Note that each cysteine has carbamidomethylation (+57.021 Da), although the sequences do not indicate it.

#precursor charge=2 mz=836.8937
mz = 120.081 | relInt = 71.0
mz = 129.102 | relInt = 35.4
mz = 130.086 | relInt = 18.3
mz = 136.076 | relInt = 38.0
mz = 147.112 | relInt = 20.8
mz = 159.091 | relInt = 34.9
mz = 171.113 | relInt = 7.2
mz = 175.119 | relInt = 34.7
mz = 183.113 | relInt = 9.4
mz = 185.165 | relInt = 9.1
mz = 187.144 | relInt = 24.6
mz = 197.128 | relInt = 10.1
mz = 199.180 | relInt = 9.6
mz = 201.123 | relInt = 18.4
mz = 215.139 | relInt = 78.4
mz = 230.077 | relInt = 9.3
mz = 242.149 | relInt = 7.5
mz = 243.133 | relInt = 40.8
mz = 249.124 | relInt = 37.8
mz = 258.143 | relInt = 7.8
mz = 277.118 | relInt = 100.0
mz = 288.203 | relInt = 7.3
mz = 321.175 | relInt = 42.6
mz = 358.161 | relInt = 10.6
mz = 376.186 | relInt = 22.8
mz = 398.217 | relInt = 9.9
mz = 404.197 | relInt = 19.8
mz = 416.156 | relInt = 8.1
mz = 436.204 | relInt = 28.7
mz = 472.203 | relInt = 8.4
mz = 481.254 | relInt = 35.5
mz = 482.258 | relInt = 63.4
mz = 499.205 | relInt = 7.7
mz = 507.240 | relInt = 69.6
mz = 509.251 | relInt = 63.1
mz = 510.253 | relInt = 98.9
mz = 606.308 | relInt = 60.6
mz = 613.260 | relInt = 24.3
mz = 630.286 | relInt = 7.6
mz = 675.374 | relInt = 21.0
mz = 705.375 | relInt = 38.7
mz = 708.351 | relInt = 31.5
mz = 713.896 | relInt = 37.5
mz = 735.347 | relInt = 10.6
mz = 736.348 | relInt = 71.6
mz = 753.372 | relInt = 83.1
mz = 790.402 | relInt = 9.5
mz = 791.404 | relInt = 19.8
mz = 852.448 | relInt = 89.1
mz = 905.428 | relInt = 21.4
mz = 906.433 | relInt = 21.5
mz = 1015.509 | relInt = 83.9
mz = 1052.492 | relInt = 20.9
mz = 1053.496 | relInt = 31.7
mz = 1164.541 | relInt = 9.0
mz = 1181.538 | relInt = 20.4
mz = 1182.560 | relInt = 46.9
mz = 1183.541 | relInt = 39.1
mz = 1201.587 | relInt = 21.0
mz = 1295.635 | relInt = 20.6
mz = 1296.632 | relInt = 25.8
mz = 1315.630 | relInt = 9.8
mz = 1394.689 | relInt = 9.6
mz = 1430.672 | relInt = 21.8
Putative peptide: IEDNWYFVVADSSK
How sure: 0.99
Modifications: none
Share of listed intensity explained: 40%
Cleavages seen: 11 of 13
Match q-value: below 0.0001
Source protein: Leucine-rich glioma-inactivated protein 1 (Lgi1, Q9JIA1)
Organism: Mus musculus
Neutral mass: 1671.773 Da
Peaks accounted for: 147.112 [y1 +K] | 321.175 [y3 +SS] | 436.204 [y4 +D] | 507.240 [y5 +A] | 606.308 [y6 +V] | 705.375 [y7 +V] | 852.448 [y8 +F] | 1015.509 [y9 +Y] | 1201.587 [y10 +W] | 1315.630 [y11 +N] | 243.133 [b2 +IE] | 358.161 [b3 +D] | 472.203 [b4 +N] | 129.102 [y1-H2O] | 130.086 [y1-NH3] | 215.139 [a2] | 416.156 [int DNW] | 120.081 [F immonium] | 136.076 [Y immonium] | 159.091 [W immonium]
Probably co-isolated: FEVIEFDDGSGSVLR (2+, m/z 835.41): 175.119 [y1] | 277.118 [b2] | 288.203 [y2] | 376.186 [b3] | 675.374 [y7] | 790.402 [y8] | 905.428 [y9] | 1052.492 [y10] | 1181.538 [y11]

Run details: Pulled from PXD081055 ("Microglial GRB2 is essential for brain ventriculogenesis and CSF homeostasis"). Derived from Mus musculus. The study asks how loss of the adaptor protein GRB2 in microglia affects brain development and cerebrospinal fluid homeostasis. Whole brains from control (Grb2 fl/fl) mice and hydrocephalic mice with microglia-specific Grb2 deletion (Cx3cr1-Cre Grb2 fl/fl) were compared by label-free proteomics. Proteolysis: trypsin. The measurements used Q Exactive Plus as the mass spectrometer and HCD for fragmentation.